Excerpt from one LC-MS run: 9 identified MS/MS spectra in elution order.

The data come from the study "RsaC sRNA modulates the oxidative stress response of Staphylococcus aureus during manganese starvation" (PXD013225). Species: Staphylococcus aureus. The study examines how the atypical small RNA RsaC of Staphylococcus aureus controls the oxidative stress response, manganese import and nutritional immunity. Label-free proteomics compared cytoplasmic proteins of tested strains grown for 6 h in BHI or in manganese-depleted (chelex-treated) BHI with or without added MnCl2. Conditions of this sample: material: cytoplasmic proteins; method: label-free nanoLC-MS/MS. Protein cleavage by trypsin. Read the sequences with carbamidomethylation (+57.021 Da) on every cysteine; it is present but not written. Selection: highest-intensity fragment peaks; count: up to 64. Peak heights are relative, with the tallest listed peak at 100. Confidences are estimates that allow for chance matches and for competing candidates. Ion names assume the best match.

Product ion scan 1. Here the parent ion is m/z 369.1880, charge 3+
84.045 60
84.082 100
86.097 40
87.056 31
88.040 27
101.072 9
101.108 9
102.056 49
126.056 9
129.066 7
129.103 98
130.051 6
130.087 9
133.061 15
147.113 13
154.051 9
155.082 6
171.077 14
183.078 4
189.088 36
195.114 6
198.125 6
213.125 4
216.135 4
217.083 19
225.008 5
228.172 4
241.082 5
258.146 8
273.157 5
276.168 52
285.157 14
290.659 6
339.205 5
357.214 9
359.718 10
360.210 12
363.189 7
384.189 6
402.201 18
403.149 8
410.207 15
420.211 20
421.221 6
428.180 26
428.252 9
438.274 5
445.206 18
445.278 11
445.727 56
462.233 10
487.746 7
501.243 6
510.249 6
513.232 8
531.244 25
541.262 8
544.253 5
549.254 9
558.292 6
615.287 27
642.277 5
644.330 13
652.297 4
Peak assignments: [(133.06, "y1"), (462.23, "y4"), (216.14, "b2"), (273.16, "b3"), (402.20, "b4"), (531.24, "b5"), (644.33, "b6"), (445.21, "y4-NH3"), (558.29, "y5-NH3"), (198.13, "b2-H2O"), (384.19, "b4-H2O"), (513.23, "b5-H2O"), (101.11, "a1"), (363.19, "prec-H2O³⁺"), (84.05, "imm. E-H2O"), (84.08, "imm. K-NH3"), (86.10, "imm. L/I"), (87.06, "imm. N"), (102.06, "imm. E")]
Match: KSGEEIKSNN, 99%
Modifications: none
Species: Staphylococcus aureus

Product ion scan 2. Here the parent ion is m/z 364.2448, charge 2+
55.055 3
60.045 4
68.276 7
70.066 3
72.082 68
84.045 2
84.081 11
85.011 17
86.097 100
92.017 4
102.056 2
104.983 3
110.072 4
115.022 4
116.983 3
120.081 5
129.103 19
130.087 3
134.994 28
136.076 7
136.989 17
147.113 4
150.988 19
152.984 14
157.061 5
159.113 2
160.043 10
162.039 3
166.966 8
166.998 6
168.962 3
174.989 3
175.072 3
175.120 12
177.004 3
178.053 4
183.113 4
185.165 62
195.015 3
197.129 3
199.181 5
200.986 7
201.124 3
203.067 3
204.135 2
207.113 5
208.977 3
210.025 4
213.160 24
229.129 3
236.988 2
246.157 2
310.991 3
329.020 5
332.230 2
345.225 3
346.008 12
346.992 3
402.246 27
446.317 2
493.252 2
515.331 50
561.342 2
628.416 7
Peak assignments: [(175.12, "y1"), (246.16, "y2"), (345.23, "y3"), (402.25, "y4"), (515.33, "y5"), (628.42, "y6"), (213.16, "b2"), (229.13, "y2-NH3"), (185.17, "a2"), (72.08, "imm. V"), (86.10, "imm. L/I")]
Match: VLLGVAR, 99%
Modifications: none
Species: Staphylococcus aureus

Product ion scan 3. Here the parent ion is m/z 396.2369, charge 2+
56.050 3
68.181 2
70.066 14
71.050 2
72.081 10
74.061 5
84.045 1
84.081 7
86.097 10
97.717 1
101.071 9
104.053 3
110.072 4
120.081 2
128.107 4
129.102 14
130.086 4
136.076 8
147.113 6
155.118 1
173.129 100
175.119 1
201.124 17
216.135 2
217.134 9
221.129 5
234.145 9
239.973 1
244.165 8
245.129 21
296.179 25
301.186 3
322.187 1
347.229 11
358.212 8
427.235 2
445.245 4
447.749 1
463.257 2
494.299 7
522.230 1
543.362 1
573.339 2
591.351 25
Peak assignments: [(147.11, "y1"), (234.15, "y2"), (347.23, "y3"), (494.30, "y4"), (591.35, "y5"), (296.18, "y5²⁺"), (201.12, "b2"), (445.25, "b4"), (129.10, "y1-H2O"), (130.09, "y1-NH3"), (216.14, "y2-H2O"), (573.34, "y5-H2O"), (427.24, "b4-H2O"), (74.06, "a1"), (173.13, "a2"), (217.13, "PF-CO internal"), (245.13, "PF internal"), (358.21, "PFL internal"), (70.07, "imm. P"), (72.08, "imm. V"), (84.08, "imm. K-NH3"), (86.10, "imm. L/I"), (120.08, "imm. F")]
Match: TVPFLSK, 99%
Modifications: none
Species: Staphylococcus aureus

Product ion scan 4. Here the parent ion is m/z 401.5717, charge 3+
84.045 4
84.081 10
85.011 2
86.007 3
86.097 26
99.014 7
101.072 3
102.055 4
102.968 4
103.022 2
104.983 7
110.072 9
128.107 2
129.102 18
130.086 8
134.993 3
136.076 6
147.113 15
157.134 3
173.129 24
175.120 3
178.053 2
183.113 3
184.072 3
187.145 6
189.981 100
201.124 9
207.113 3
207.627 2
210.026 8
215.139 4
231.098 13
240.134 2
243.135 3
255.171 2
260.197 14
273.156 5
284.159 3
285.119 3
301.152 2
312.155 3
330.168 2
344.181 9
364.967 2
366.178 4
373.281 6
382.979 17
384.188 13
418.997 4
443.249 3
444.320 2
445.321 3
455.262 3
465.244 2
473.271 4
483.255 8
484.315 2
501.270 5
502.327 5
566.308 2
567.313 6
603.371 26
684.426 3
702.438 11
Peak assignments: [(147.11, "y1"), (260.20, "y2"), (373.28, "y3"), (187.15, "y3²⁺"), (502.33, "y4"), (603.37, "y5"), (702.44, "y6"), (201.12, "b2"), (501.27, "b6"), (129.10, "y1-H2O"), (130.09, "y1-NH3"), (484.32, "y4-H2O"), (684.43, "y6-H2O"), (183.11, "b2-H2O"), (240.13, "b3-H2O"), (384.19, "b5-H2O"), (483.26, "b6-H2O"), (173.13, "a2"), (473.27, "a6"), (301.15, "VGSG internal"), (312.16, "VTE-H2O internal"), (330.17, "VTE internal"), (344.18, "TEI internal"), (443.25, "VTEI internal"), (84.05, "imm. E-H2O"), (84.08, "imm. K-NH3"), (86.10, "imm. L/I"), (102.06, "imm. E")]
Match: TVGSGVVTEIIK, 99%
Modifications: none
Species: Staphylococcus aureus

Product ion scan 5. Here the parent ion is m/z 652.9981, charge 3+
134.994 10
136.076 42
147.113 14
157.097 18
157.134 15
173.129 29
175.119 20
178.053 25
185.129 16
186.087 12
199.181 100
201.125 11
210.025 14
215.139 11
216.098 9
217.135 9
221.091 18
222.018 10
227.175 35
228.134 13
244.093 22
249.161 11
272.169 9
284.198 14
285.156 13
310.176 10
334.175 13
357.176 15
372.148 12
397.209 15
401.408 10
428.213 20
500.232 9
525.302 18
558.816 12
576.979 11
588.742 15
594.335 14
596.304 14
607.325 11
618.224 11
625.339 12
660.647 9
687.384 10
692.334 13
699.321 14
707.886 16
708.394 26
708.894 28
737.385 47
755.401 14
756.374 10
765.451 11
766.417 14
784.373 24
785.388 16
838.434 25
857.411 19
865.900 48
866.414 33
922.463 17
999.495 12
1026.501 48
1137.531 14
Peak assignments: [(147.11, "y1"), (310.18, "y2"), (397.21, "y3"), (525.30, "y4"), (737.39, "y6"), (838.43, "y7"), (1026.50, "y9"), (699.32, "y12²⁺"), (784.37, "y14²⁺"), (865.90, "y15²⁺"), (227.18, "b2"), (1137.53, "y10-NH3"), (199.18, "a2"), (285.16, "GLN internal"), (334.18, "LYG internal"), (357.18, "LNE internal"), (428.21, "PDKS internal"), (136.08, "imm. Y")]
Match: ILYGLNEQGMTPDKSYK, 99%
Modifications: none

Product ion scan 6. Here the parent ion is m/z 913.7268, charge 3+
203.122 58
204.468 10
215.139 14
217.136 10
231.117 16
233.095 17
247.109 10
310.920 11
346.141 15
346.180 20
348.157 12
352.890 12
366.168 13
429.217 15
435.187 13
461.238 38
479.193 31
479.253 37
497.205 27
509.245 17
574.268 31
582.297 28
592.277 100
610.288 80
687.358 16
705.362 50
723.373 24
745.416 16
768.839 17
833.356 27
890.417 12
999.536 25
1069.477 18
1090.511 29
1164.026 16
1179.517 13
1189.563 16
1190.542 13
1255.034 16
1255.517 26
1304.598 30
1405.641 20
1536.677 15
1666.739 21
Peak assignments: [(745.42, "y6"), (1090.51, "y9"), (1189.56, "y10"), (1304.60, "y11"), (1405.64, "y12"), (1536.68, "y13"), (768.84, "y13²⁺"), (833.36, "y14²⁺"), (1255.03, "y21²⁺"), (231.12, "b2"), (346.14, "b3"), (203.12, "a2")]
Match: VMDEQDNEIEMTDVDDDDVVERK, 90%
Modifications: none
Species: Staphylococcus aureus

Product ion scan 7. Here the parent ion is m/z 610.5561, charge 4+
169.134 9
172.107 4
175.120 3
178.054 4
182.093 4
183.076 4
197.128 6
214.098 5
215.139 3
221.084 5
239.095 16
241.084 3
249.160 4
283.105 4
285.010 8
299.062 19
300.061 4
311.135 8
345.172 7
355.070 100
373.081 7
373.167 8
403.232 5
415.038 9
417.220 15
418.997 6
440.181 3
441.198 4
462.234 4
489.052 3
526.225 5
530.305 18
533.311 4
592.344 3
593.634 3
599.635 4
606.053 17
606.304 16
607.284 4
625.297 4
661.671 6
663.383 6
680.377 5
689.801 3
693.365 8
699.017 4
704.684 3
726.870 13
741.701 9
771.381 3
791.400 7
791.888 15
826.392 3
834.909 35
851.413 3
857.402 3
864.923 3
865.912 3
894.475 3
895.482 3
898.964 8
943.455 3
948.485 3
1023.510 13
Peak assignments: [(175.12, "y1"), (417.22, "y3"), (530.31, "y4"), (693.37, "y5"), (726.87, "y12²⁺"), (791.40, "y13²⁺"), (834.91, "y14²⁺"), (898.96, "y15²⁺"), (599.64, "y15³⁺"), (948.49, "y16²⁺"), (661.67, "y17³⁺"), (704.68, "y18³⁺"), (826.39, "y14-NH3²⁺"), (182.09, "b2-H2O"), (183.08, "b2-NH3"), (311.14, "b3-NH3"), (440.18, "b4-NH3"), (526.23, "b5-H2O"), (625.30, "b6-H2O"), (791.89, "b15-NH3²⁺"), (864.92, "b16-H2O²⁺"), (172.11, "a2"), (606.05, "prec-H2O⁴⁺"), (606.30, "prec-NH3⁴⁺")]
Match: QAQESVKSEAERAGQFYINQR, 99%
Modifications: none
Species: Staphylococcus aureus

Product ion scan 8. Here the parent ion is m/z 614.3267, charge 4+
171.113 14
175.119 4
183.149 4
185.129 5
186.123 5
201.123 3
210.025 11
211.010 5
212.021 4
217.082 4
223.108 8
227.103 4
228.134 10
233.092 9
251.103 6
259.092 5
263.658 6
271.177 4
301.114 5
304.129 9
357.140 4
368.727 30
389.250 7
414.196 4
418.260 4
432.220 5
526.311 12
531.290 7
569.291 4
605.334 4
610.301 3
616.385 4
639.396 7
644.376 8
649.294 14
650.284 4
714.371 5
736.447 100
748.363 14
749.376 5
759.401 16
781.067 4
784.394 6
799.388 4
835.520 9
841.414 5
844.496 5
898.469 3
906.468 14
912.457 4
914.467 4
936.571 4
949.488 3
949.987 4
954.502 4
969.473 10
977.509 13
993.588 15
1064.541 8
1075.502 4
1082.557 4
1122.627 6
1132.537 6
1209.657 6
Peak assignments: [(175.12, "y1"), (389.25, "y3"), (526.31, "y4"), (263.66, "y4²⁺"), (639.40, "y5"), (736.45, "y6"), (368.73, "y6²⁺"), (835.52, "y7"), (418.26, "y7²⁺"), (936.57, "y8"), (993.59, "y9"), (1122.63, "y10"), (1209.66, "y11"), (605.33, "y11²⁺"), (781.07, "y22³⁺"), (171.11, "b2"), (228.13, "b3"), (414.20, "b5"), (954.50, "b10"), (1082.56, "b11"), (271.18, "y2-NH3"), (186.12, "y3-H2O²⁺"), (1064.54, "b11-H2O"), (185.13, "IA internal"), (201.12, "TV internal"), (217.08, "SE internal"), (223.11, "YS-CO internal"), (233.09, "YS-H2O internal"), (251.10, "YS internal"), (301.11, "GGAD internal")]
Match: LGGADIARAEQYSEGTVPLHTLR, 99%
Modifications: none
Species: Staphylococcus aureus

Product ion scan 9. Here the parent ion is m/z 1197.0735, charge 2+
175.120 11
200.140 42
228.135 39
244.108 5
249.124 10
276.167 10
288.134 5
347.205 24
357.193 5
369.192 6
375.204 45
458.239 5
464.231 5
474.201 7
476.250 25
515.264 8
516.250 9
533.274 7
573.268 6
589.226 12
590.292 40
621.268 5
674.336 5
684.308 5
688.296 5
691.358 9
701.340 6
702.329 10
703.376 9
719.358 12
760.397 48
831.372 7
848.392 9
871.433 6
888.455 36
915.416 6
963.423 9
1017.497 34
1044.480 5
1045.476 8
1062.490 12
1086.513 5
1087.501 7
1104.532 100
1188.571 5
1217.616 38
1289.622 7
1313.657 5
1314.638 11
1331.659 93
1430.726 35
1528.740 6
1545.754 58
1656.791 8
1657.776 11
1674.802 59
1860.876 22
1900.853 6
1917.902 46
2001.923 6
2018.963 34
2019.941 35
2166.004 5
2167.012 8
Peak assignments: [(175.12, "y1"), (276.17, "y2"), (347.21, "y3"), (590.29, "y5"), (703.38, "y6"), (760.40, "y7"), (888.46, "y8"), (1017.50, "y9"), (1104.53, "y10"), (1217.62, "y11"), (1331.66, "y12"), (1430.73, "y13"), (1545.75, "y14"), (1674.80, "y15"), (1860.88, "y16"), (2018.96, "y18"), (2166.00, "y19"), (228.14, "b2"), (375.20, "b3"), (476.25, "b4"), (533.27, "b5"), (719.36, "b6"), (848.39, "b7"), (963.42, "b8"), (1062.49, "b9"), (1289.62, "b11"), (1917.90, "b17"), (573.27, "y5-NH3"), (871.43, "y8-NH3"), (1086.51, "y10-H2O"), (1087.50, "y10-NH3"), (1313.66, "y12-H2O"), (1314.64, "y12-NH3"), (1528.74, "y14-NH3"), (1656.79, "y15-H2O"), (1657.78, "y15-NH3"), (2001.92, "y18-NH3"), (357.19, "b3-H2O"), (458.24, "b4-H2O"), (515.26, "b5-H2O"), (516.25, "b5-NH3"), (701.34, "b6-H2O"), (702.33, "b6-NH3"), (831.37, "b7-NH3"), (1044.48, "b9-H2O"), (200.14, "a2"), (691.36, "a6"), (1188.57, "prec-NH3²⁺"), (244.11, "GW internal"), (249.12, "FT internal"), (474.20, "TGWE internal"), (2167.01, "y19+i")]
Match: NLFTGWEDVNLSEQGINEATR, 99%
Modifications: none
Species: Staphylococcus aureus